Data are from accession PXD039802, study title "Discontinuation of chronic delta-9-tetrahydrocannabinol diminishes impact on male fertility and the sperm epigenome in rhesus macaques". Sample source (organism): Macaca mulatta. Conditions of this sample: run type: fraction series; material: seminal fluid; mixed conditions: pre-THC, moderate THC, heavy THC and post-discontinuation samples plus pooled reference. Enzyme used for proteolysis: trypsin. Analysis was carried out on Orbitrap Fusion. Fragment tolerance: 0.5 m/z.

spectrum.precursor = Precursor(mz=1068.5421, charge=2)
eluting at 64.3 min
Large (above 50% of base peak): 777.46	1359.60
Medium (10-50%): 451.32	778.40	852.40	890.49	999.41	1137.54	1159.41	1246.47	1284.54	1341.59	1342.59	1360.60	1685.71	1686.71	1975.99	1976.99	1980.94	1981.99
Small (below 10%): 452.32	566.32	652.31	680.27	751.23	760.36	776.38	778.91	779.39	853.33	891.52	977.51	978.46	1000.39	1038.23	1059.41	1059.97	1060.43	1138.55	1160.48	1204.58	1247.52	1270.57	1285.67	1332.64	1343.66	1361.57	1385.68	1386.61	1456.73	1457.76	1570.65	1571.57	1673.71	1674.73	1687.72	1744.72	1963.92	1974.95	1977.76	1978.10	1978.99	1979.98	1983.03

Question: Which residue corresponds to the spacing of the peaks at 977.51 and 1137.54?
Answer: Subtraction gives 160.03, which matches the residue mass of cysteine (C) with carbamidomethylation (160.03).

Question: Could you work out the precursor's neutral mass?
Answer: Result 2135.070 Da; calc: (m/z − 1.00728) × 2.

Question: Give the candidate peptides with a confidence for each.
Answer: [+304.2071]-SAGC[+57.0215]ATFC[+57.0215]SLPNDK[+304.2071]
Match probability: 0.99

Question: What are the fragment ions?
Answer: 451.32 [y1]; 566.32 [y2]; 777.46 [y4]; 890.49 [y5]; 977.51 [y6]; 1137.54 [y7]; 1284.54 [y8]; 1385.68 [y9]; 1673.71 [y12]; 1744.72 [y13]; 751.23 [b5]; 852.40 [b6]; 999.41 [b7]; 1159.41 [b8]; 1246.47 [b9]; 1359.60 [b10]; 1570.65 [b12]; 1685.71 [b13]; 760.36 [y4-NH3]; 1341.59 [b10-H2O]; 652.31 [a4]; 1059.41 [precursor-H2O++]; 452.32 [y1 iso1]; 778.40 [y4 iso1]; 853.33 [b6 iso1]; 891.52 [y5 iso1]; 1000.39 [b7 iso1]; 1138.55 [y7 iso1]; 1160.48 [b8 iso1]; 1247.52 [b9 iso1]; 1285.67 [y8 iso1]; 1342.59 [b10-H2O iso1]; 1360.60 [b10 iso1]; 1386.61 [y9 iso1]; 1571.57 [b12 iso1]; 1674.73 [y12 iso1]; 1686.71 [b13 iso1]

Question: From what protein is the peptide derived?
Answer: WAP four-disulfide core domain protein 2 (WFDC2, F7HII1), residues 62 to 75.

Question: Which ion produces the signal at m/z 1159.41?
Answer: m/z: 1159.41 | Ion: b8 | Description: the first 8 residues (SAGCATFC), charge 1+

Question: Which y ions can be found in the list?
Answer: y1, y2, y4, y5, y6, y7, y8, y9, y12 and y13.

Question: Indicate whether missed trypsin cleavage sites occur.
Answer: No.